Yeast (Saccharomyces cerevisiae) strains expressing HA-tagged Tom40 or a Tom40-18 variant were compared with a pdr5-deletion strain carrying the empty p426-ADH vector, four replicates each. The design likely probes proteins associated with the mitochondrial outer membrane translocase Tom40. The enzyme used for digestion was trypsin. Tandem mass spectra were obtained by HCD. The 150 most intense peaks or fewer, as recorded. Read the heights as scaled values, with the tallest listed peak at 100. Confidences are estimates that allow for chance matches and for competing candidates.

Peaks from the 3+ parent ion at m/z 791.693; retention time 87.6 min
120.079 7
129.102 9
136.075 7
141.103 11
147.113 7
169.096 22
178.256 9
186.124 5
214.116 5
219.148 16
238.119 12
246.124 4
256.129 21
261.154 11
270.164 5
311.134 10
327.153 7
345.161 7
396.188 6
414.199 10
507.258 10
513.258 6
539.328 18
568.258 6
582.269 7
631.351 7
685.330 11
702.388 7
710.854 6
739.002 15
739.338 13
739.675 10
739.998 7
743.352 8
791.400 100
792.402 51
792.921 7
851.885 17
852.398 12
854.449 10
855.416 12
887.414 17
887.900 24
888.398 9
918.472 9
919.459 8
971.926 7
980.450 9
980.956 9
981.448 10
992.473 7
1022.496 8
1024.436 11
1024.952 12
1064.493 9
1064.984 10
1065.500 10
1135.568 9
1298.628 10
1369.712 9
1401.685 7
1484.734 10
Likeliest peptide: GTPASWASMN(+0.98)AYSGHSFIM(+15.99)VNK, probability 0.95
Modifications: deamidation on N10 and oxidation on M19 | Formula: C104H153N27O33S2 | Theoretical neutral mass: 2372.0566 Da | Neutral mass: 2372.057 Da
Fragment ions: y1 at 147.113 | y2 at 261.154 | y4 at 507.258 | y7 at 854.449 | y10 at 1135.568 | y11 at 1298.628 | y12++ at 685.330 | y15++ at 851.885 | y16++ at 887.414 | y17++ at 980.450 | y20+++ at 739.002 | b3 at 256.129 | b5 at 414.199 | y1-H2O at 129.102 | y17-NH3++ at 971.926 | b3-H2O at 238.119 | b5-H2O at 396.188 | b6-H2O at 582.269 | imm. F at 120.079 | imm. Y at 136.075 | y20+++ 13C at 739.338 | y20+++ 13C2 at 739.675 | y17++ 13C at 980.956